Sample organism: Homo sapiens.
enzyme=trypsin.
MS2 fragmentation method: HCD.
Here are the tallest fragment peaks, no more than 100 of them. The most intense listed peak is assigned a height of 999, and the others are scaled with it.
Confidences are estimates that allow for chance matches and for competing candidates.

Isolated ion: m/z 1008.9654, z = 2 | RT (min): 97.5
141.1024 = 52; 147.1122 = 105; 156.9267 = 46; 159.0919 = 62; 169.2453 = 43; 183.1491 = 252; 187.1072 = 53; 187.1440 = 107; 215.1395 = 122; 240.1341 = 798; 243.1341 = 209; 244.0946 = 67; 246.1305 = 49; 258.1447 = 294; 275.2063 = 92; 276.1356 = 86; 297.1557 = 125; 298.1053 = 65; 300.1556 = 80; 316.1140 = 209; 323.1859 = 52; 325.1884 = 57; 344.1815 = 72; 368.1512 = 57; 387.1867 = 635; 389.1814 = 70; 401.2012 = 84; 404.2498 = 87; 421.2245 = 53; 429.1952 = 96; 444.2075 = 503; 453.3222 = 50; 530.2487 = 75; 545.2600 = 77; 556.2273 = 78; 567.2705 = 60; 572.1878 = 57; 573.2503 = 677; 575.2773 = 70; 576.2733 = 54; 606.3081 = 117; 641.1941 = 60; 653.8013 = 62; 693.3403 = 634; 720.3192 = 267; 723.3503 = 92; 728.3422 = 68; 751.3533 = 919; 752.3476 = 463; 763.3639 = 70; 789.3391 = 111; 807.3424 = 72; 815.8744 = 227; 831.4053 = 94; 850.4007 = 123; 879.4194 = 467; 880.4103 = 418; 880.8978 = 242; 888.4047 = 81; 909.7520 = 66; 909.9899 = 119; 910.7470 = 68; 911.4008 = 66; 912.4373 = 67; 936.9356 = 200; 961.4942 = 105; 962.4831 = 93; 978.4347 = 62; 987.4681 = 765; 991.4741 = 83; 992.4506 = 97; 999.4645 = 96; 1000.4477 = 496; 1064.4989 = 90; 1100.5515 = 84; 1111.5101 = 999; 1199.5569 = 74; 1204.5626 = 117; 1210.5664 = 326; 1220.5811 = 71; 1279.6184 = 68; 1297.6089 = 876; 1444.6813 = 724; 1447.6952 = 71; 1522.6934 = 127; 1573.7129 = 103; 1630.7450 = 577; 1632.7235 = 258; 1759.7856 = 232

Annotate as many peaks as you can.
147.1122 (y1) | 275.2063 (y2) | 404.2498 (y3) | 606.3081 (y5) | 693.3403 (y6) | 879.4194 (y7) | 1111.5101 (y9) | 1210.5664 (y10) | 1297.6089 (y11) | 1444.6813 (y12) | 1573.7129 (y13) | 1630.7450 (y14) | 815.8744 (y14²⁺) | 1759.7856 (y15) | 936.9356 (y16²⁺) | 258.1447 (b2) | 387.1867 (b3) | 444.2075 (b4) | 573.2503 (b5) | 720.3192 (b6) | 807.3424 (b7) | 992.4506 (y8-H2O) | 240.1341 (b2-H2O) | 789.3391 (b7-H2O) | 888.4047 (b8-H2O) | 1000.4477 (parent-NH3²⁺) | 187.1072 (int. SV) | 215.1395 (int. LE-CO) | 243.1341 (int. LE) | 298.1053 (int. EGE-H2O) | 300.1556 (int. LEG) | 316.1140 (int. EGE) | 429.1952 (int. LEGE) | 159.0919 (imm. W)

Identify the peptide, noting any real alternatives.
(carb)-TLEGEFSVTMWSSDEKK, 99%

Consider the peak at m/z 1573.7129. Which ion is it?
The peak at m/z 1573.7129 is y13: the last 13 residues (EFSVTMWSSDEKK), charge 1+.

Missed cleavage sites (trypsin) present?
Cleavage did not occur after K16; the total is 1.